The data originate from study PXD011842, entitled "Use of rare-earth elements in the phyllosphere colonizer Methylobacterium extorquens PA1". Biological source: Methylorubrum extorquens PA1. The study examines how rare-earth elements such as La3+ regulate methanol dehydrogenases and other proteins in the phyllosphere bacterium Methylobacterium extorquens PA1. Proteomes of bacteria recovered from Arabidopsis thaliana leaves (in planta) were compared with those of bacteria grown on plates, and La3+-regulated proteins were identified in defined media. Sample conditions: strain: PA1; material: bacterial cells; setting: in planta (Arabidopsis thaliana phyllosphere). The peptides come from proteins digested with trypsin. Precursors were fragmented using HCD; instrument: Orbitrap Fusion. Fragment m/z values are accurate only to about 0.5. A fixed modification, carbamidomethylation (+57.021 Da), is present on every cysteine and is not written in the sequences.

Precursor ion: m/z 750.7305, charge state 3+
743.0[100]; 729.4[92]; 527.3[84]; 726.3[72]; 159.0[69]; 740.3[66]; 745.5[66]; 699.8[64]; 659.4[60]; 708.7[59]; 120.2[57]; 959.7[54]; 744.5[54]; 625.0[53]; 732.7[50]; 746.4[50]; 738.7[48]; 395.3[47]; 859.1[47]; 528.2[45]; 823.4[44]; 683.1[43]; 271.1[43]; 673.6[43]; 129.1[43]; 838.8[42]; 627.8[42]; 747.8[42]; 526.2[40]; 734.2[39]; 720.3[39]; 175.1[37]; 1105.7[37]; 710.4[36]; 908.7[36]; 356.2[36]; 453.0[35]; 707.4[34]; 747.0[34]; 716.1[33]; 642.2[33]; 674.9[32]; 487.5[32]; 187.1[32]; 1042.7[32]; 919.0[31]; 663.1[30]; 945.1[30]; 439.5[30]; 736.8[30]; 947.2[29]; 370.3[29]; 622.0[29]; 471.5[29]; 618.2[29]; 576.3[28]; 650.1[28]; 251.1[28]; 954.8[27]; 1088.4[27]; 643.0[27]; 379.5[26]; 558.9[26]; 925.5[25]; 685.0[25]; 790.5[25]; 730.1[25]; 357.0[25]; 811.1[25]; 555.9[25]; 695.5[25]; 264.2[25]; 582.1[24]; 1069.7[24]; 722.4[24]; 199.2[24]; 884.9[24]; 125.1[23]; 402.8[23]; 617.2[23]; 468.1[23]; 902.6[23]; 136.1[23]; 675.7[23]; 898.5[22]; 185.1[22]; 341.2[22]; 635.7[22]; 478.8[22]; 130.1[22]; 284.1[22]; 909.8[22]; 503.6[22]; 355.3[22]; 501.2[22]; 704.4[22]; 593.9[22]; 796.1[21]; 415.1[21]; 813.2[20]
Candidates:
- KQLLQFFEAWGLM(ox)DPAAIR 99%
Mods: oxidation on M13; Formula: C105H160N26O27S; Monoisotopic mass: 2249.1667 Da; Error: +1.3 ppm; Matched intensity: 18%; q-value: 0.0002; Neutral mass: 2249.170 Da; Order not shown by the fragments: K1-Q2, Q5-F6, E8-A9, W10-G11, L12-M13, P15-I18
Ion assignments: 120.2 Imm-F; 129.1 b2^2; 159.0 Imm-W; 175.1 y1; 264.2 y5^2; 341.2 y3-H2O; 370.3 b3; 527.3 y5; 642.2 y6; 673.6 y12^2; 674.9 b11^2; 722.4 b12-H2O^2; 747.0 y13^2; 796.1 b13-H2O^2; 884.9 y15^2; 902.6 y8 or b15-NH3^2; 1105.7 b9